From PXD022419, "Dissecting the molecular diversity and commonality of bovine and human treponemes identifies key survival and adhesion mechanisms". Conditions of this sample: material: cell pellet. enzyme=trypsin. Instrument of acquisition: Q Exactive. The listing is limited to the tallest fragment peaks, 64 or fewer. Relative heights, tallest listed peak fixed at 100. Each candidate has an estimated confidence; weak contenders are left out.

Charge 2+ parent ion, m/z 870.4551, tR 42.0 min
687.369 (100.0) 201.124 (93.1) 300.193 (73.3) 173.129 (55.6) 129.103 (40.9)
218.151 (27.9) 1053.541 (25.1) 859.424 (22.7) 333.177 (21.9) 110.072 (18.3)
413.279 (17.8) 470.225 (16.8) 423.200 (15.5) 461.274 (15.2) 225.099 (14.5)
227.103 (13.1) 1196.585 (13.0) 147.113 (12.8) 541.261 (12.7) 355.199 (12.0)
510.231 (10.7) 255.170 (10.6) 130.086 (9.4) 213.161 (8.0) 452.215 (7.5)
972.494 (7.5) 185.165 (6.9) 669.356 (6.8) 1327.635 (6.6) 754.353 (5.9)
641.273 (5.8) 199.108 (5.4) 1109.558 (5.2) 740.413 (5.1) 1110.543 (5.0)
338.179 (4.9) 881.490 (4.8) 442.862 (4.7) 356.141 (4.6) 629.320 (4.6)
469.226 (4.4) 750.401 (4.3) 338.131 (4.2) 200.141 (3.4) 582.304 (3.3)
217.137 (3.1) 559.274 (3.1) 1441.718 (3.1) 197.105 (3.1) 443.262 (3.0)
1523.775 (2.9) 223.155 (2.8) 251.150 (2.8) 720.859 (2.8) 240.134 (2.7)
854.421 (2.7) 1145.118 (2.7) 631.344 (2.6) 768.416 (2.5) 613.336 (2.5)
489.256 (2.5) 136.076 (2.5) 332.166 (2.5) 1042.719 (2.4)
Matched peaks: y1 147.113 | y2 218.151 | y3 333.177 | y4 461.274 | y6 687.369 | y8 859.424 | y9 972.494 | y10 1109.558 | y11 1196.585 | y12 1327.635 | y13(2+) 720.859 | b2 201.124 | b3 300.193 | b4 413.279 | b6 631.344 | b7 768.416 | b8 881.490 | b10 1053.541 | y1-H2O 129.103 | y1-NH3 130.086 | y2-H2O 200.141 | y4-H2O 443.262 | y6-H2O 669.356 | b6-H2O 613.336 | b7-H2O 750.401 | a2 173.129 | a7 740.413 | LV-CO internal 185.165 | SH-CO internal 197.105 | PE-CO internal 199.108 | LV internal 213.161 | HL-CO internal 223.155 | SH internal 225.099 | PE internal 227.103 | HL internal 251.150 | LMS internal 332.166 | MSH-H2O internal 338.131 | PEK internal 355.199 | MSH internal 356.141 | HLGD internal 423.200 | LMSH internal 469.226 | DPEK internal 470.225 | PEKDA internal 541.261 | imm. H 110.072
Hits: {"SLVLMSHLGDPEKDAK": "almost certain, 99%"}
Chemical formula: C75H126N20O25S; Theoretical neutral mass: 1738.8924 Da; Precursor mass error: +1.9 ppm; Matched intensity: 89%; Bonds covered: 12 of 15; Protein: Phosphoglycerate kinase (pgk, A0A0B7GTT2); Protein positions: 53-68; Observed mass: 1738.896 Da; Order taken from the database: S1-L2, G9-D10, P11-E12